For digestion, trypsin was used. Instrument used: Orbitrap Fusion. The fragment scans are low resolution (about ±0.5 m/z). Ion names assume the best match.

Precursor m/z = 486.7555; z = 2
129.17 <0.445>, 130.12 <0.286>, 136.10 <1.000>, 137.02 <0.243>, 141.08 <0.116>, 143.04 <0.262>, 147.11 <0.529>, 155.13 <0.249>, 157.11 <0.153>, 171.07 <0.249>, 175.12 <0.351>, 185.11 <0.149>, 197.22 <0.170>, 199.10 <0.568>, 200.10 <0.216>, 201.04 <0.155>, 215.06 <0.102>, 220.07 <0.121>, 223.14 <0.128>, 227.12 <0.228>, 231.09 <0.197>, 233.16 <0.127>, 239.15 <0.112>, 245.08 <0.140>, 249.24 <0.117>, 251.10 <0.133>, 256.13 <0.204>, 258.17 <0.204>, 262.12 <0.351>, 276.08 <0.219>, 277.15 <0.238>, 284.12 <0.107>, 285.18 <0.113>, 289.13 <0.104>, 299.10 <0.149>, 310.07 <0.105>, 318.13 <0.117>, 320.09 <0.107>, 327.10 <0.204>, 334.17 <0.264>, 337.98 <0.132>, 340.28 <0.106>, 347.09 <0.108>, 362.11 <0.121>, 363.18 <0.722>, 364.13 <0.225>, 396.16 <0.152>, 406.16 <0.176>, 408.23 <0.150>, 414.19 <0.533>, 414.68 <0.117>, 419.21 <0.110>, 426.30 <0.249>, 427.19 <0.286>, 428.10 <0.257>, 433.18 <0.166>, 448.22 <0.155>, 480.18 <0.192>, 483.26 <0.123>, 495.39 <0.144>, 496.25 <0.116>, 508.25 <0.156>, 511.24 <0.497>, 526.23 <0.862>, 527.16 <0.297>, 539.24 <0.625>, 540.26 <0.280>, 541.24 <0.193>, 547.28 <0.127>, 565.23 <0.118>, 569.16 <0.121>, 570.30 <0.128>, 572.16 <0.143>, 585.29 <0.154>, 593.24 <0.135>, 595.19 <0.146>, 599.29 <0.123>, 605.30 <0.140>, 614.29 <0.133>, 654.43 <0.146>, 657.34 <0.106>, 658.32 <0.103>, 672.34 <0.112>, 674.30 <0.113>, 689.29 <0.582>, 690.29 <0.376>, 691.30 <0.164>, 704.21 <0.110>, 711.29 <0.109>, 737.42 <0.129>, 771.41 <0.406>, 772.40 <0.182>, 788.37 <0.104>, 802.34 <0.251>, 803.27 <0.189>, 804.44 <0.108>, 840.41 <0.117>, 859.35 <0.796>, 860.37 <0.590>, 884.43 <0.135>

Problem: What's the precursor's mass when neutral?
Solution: Result 971.496 Da; calc: (m/z − 1.00728) × 2.

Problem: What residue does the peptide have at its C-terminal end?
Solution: Lysine (K).

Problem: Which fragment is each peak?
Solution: 147.11 y1 +K, 276.08 y2 +E, 363.18 y3 +S, 526.23 y4 +Y, 689.29 y5 +Y, 802.34 y6 +L, 859.35 y7 +G, 171.07 b2 +LG, 284.12 b3 +L, 129.17 y1-H2O, 258.17 y2-H2O, 508.25 y4-H2O, 143.04 a2, 256.13 a3, 136.10 imm. Y, 364.13 y3 M+1, 527.16 y4 M+1

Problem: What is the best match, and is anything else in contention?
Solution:
1. LGLYYSEK (confidence 0.99)

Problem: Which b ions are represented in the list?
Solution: b2 and b3.

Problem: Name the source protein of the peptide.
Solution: Putative branched-chain amino acid aminotransferase (Tery_4094, Q10XC2), residues 176 to 183.